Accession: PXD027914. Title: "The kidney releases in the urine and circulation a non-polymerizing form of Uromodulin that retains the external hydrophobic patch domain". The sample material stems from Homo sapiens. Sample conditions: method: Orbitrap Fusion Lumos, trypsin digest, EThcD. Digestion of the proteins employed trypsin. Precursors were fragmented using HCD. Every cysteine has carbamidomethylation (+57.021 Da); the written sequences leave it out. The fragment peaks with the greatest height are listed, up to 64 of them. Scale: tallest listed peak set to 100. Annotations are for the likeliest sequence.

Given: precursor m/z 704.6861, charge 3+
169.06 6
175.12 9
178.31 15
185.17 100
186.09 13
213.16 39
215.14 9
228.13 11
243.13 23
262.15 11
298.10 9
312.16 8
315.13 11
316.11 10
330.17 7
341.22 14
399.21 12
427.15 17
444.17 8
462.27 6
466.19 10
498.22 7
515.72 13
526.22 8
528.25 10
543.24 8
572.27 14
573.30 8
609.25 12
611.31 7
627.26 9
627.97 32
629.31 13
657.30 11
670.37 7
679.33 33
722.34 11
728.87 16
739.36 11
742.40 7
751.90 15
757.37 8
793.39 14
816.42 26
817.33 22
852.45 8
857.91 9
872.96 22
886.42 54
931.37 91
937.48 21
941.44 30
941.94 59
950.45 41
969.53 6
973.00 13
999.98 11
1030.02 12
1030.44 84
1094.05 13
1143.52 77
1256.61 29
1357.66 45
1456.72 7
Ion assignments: {"175.12": "y1", "185.17": "a2", "186.09": "int. QG", "213.16": "b2", "215.14": "int. TL", "228.13": "int. VQ", "262.15": "y2", "298.10": "int. GEE-H2O", "312.16": "int. EVT-H2O", "315.13": "int. QGE", "316.11": "int. GEE", "330.17": "int. EVT", "341.22": "b3", "399.21": "y3", "444.17": "int. QGEE", "466.19": "y7 2+", "515.72": "y8 2+", "528.25": "y4", "572.27": "y9 2+", "657.30": "y5", "679.33": "y11 2+", "728.87": "y12 2+", "793.39": "y13 2+", "817.33": "y6", "857.91": "y14 2+", "886.42": "y15 2+", "931.37": "y7", "941.44": "y16-H2O 2+", "941.94": "y16-NH3 2+", "950.45": "y16 2+", "969.53": "b9", "999.98": "y17 2+", "1030.44": "y8", "1143.52": "y9", "1256.61": "y10", "1357.66": "y11", "1456.72": "y12"}
Sequence: IVQGEEVTLLVNCEEHSR, very strong, 99%
Modifications: only the fixed ones | Calculated mass: 2111.0317 Da | Cleavages seen: 17 of 17 | Source protein: Collagen alpha-1(XV) chain (COL15A1, P39059) | Protein positions: 167-184 | Measured neutral mass: 2111.036 Da | Specificity: one end was not made by the enzyme | Residues the ladder does not order: none